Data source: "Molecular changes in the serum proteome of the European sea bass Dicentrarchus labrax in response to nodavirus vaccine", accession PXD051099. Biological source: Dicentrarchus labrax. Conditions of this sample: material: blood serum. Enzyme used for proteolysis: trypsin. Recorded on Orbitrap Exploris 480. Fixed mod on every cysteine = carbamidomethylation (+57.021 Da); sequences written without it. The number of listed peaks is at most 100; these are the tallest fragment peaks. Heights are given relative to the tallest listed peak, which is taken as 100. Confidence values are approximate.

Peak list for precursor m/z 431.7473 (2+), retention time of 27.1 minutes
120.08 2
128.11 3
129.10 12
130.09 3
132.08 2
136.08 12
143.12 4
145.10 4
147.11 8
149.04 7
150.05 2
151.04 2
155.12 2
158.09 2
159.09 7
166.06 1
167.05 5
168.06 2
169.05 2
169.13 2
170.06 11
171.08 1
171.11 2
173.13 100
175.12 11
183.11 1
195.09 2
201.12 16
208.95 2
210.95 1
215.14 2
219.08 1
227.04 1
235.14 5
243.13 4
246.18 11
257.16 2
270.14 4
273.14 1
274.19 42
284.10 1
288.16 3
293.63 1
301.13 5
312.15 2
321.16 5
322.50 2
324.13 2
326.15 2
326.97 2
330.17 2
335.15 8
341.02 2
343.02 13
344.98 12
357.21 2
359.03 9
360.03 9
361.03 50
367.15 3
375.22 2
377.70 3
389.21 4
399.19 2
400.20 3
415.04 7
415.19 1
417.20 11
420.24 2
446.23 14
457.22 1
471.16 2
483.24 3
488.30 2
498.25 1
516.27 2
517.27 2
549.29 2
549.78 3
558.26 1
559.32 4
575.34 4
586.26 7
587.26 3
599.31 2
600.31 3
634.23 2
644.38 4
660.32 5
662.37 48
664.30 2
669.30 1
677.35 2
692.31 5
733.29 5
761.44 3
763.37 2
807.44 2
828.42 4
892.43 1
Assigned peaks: [(147.11, "y1 +K"), (246.18, "y2 +V"), (375.22, "y3 +E"), (575.34, "y5 +SL"), (662.37, "y6 +S"), (761.44, "y7 +V"), (201.12, "b2 +TV"), (288.16, "b3 +S"), (129.10, "y1-H2O"), (130.09, "y1-NH3"), (357.21, "y3-H2O"), (183.11, "b2-H2O"), (270.14, "b3-H2O"), (599.31, "b6-H2O"), (173.13, "a2"), (330.17, "internal SLE"), (417.20, "internal SSLE")]
Match: TVSSLEVK
Probability: 99%
Theoretical neutral mass: 861.4807 Da
Precursor mass error: -0.8 ppm
Intensity explained: 38%
Measured neutral mass: 861.480 Da
Stretches of unproven order: S4-L5